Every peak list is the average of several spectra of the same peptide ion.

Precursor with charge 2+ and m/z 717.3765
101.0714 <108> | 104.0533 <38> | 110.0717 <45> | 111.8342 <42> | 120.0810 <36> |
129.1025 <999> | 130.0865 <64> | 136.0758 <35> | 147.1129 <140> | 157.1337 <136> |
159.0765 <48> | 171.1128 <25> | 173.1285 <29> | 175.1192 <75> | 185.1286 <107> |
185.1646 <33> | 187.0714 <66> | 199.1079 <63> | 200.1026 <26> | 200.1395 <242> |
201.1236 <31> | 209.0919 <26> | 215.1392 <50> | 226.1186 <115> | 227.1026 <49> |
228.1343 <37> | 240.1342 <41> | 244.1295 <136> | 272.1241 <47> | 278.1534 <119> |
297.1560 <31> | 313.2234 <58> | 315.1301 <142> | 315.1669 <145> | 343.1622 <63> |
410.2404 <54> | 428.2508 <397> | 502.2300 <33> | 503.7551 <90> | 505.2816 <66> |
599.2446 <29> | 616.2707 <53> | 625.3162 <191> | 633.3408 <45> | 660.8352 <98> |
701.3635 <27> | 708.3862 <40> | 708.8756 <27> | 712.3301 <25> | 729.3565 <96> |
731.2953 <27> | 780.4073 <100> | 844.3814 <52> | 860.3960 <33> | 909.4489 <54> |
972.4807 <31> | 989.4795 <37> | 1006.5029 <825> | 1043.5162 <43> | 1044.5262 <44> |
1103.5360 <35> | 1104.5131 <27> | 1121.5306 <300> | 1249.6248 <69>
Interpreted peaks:
- y1 +K, 147.1129
- y2 +M, 278.1534
- y4 +NI, 505.2816
- y5 +Q, 633.3408
- y6 +F, 780.4073
- y7 +E, 909.4489
- y8 +P, 1006.5029
- y8 2+, 503.7551
- y9 +D, 1121.5306
- y10 +K, 1249.6248
- y10 2+, 625.3162
- y11 2+ +A, 660.8352
- b2 +IA, 185.1286
- b3 +K, 313.2234
- b4 +D, 428.2508
- b9, 1043.5162
- y1-H2O, 129.1025
- y1-NH3, 130.0865
- y8-NH3, 989.4795
- y9-NH3, 1104.5131
- b4-H2O, 410.2404
- a2, 157.1337
- int PE-CO, 199.1079
- int AK, 200.1395
- int PE-H2O, 209.0919
- int PE, 227.1026
- int NI, 228.1343
- int KD, 244.1295
- int AKD, 315.1669
- int PEFQ, 502.2300
- int PEFQN, 616.2707
- int PEFQNI, 729.3565
- immonium Q, 101.0714
- immonium M, 104.0533
- immonium F, 120.0810
- b9 isotope, 1044.5262
Sequences that fit: {"IAKDPEFQNIMK": "99%"}
Modified residues: none; Calculated mass: 1432.7384 Da; Explained intensity: 80%; Bonds covered: 11 of 11; Order not shown by the fragments: none

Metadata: This sample is of Escherichia coli origin. The experiment used HCD for fragmentation.